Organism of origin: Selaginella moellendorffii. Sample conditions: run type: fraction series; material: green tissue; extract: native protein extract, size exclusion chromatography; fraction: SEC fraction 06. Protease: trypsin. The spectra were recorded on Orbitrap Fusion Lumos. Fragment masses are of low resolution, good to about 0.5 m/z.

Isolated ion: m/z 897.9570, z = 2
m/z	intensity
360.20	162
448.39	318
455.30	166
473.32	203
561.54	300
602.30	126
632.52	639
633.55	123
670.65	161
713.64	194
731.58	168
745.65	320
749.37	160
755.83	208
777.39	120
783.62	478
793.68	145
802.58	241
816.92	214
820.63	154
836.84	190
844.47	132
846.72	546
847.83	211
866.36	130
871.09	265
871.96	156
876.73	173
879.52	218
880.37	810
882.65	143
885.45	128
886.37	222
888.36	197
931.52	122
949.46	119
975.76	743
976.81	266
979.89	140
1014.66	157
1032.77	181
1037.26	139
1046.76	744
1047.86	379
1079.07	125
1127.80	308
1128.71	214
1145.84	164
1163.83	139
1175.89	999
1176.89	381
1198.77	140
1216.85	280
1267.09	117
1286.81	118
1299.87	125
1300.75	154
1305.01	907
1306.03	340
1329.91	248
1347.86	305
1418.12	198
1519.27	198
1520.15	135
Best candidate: EM[Oxidation]TLEEAETLALSTLK, firm
Modifications: oxidation on M2; Formula: C76H131N17O30S; Calculated mass: 1793.8968 Da; Matched intensity: 54%; Cleavages seen: 9 of 15; Neutral mass: 1793.899 Da
Matched peaks: 448.39 [y4+] | 561.54 [y5+ +L] | 632.52 [y6+ +A] | 745.65 [y7+ +L] | 846.72 [y8+ +T] | 975.76 [y9+ +E] | 1046.76 [y10+ +A] | 1175.89 [y11+ +E] | 1305.01 [y12+ +E] | 749.37 [b6+] | 820.63 [b7+ +A] | 949.46 [b8+ +E] | 1163.83 [b10+ +TL] | 1347.86 [b12+ +AL] | 1286.81 [y12-H2O+] | 360.20 [b3-H2O+] | 473.32 [b4-H2O+] | 802.58 [b7-H2O+] | 931.52 [b8-H2O+] | 633.55 [y6+ isotope] | 847.83 [y8+ isotope] | 976.81 [y9+ isotope] | 1047.86 [y10+ isotope] | 1176.89 [y11+ isotope] | 1306.03 [y12+ isotope]